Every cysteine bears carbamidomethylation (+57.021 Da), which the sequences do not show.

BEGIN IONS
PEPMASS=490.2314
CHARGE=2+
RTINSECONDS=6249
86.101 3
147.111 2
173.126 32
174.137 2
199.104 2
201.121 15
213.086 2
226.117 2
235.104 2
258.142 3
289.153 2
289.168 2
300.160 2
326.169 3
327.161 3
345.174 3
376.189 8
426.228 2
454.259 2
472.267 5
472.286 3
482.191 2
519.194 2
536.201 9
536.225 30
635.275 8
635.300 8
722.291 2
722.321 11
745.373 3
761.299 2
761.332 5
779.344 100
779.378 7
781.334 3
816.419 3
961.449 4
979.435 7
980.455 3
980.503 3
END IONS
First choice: SLGSVCSGGR - 0.99
Modifications: only the fixed ones
Monoisotopic mass: 978.4553 Da
Precursor mass error: -7.2 ppm
Share of listed intensity explained: 72%
Source protein: Histidine--tRNA ligase (hisS, P56455)
Taxon: Helicobacter pylori
Precursor neutral mass: 978.448 Da
Stretches of unproven order: S1-L2, S7-R10
Matched peaks: 173.13 -> a2, 201.12 -> b2, 258.14 -> b3, 327.16 -> b4-H2O, 345.17 -> b4, 376.19 -> y4, 426.23 -> b5-H2O, 519.19 -> y5-NH3, 536.23 -> y5, 635.30 -> y6, 722.32 -> y7, 761.33 -> y8-H2O, 779.34 -> y8

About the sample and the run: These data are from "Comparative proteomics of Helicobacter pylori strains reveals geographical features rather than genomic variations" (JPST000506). Sample details: organism: Helicobacter pylori. Proteolysis: trypsin.